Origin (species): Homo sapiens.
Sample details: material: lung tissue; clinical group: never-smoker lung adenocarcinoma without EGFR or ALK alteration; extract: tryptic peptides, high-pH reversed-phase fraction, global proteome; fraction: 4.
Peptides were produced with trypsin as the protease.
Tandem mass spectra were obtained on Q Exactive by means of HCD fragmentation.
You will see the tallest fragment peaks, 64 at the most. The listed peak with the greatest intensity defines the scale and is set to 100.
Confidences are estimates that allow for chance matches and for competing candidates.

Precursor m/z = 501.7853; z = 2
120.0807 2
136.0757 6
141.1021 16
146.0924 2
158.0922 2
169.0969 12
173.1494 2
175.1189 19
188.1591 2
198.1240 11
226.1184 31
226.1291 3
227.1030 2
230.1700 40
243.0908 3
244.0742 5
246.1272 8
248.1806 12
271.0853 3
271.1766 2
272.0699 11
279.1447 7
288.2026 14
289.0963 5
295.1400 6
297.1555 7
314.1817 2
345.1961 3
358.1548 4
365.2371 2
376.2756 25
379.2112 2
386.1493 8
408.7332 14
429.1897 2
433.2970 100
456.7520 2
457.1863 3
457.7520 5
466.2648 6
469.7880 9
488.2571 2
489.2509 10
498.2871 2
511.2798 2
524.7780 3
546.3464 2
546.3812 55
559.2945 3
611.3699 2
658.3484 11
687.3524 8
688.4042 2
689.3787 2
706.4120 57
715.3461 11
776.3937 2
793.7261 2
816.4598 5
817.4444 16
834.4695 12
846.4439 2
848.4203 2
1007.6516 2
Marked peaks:
* 376.28 = y1+ +K(+229.16)
* 433.30 = y2+ +G
* 546.38 = y3+ +L
* 706.41 = y4+ +C(+57.02)
* 834.47 = y5+ +Q
* 466.26 = y6++ +P
* 169.10 = b2+ +AP
* 297.16 = b3+ +Q
* 457.19 = b4+ +C(+57.02)
* 688.40 = y4-H2O+
* 689.38 = y4-NH3+
* 345.20 = y4-NH3++
* 817.44 = y5-NH3+
* 457.75 = y6-NH3++
* 279.14 = b3-H2O+
* 141.10 = a2+
* 429.19 = a4+
* 198.12 = internal-PQ-CO
* 226.12 = internal-PQ
* 289.10 = internal-QC(+57.02)
* 386.15 = internal-PQC(+57.02)
* 230.17 = cleaved tag
Peptide candidates:
* APQC(+57.02)LGK(+229.16) (0.99)
Mods: carbamidomethylation on C4 and a TMT 6/10/11-plex tag on K7
Chemical formula: C40[13C]4H76N11[15N]O12S
Calculated mass: 1001.5531 Da
Mass error: +2.9 ppm
Cleavages seen: 6 of 6
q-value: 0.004
From protein: Heterogeneous nuclear ribonucleoprotein U (HNRNPU, Q00839)
Location: 559-565
Species: Homo sapiens